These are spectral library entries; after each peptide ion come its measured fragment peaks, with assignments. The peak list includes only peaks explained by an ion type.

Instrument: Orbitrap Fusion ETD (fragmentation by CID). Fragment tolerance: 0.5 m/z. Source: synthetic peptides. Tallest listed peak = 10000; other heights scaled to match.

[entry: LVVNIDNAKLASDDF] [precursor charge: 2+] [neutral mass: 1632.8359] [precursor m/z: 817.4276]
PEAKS
281.05 (1361) [y2]
396.12 (657) [y3]
426.27 (678) [b4]
483.14 (3423) [y4]
522.29 (898) [b5-NH3]
539.33 (2192) [b5]
540.29 (673) [b5 M+1]
554.21 (1600) [y5]
654.29 (961) [b6]
667.26 (2289) [y6]
677.54 (2015) [b13^2]
702.50 (721) [y13-H2O^2]
711.49 (4714) [y13^2]
735.05 (7666) [b14^2]
751.33 (677) [b7-NH3]
795.30 (2729) [y7]
796.42 (1143) [y7 M+1]
808.69 (4563) [precursor-H2O^2]
822.42 (619) [b8-NH3]
839.34 (1791) [b8]
840.41 (965) [b8 M+1]
866.36 (1088) [y8]
967.51 (1652) [b9]
968.46 (1092) [b9 M+1]
980.46 (1611) [y9]
981.42 (1017) [y9 M+1]
1078.40 (620) [y10-NH3]
1080.56 (2283) [b10]
1081.60 (1930) [b10 M+1]
1095.43 (6108) [y10]
1096.43 (3467) [y10 M+1]
1134.68 (817) [b11-NH3]
1151.63 (10000) [b11]
1152.63 (6348) [b11 M+1]
1208.52 (1225) [y11]
1209.47 (765) [y11 M+1]
1238.64 (1595) [b12]
1239.65 (1207) [b12 M+1]
1322.57 (2507) [y12]
1323.52 (1438) [y12 M+1]
1353.62 (835) [b13]
1421.66 (904) [y13]
1422.73 (974) [y13 M+1]
Confidence: 0.99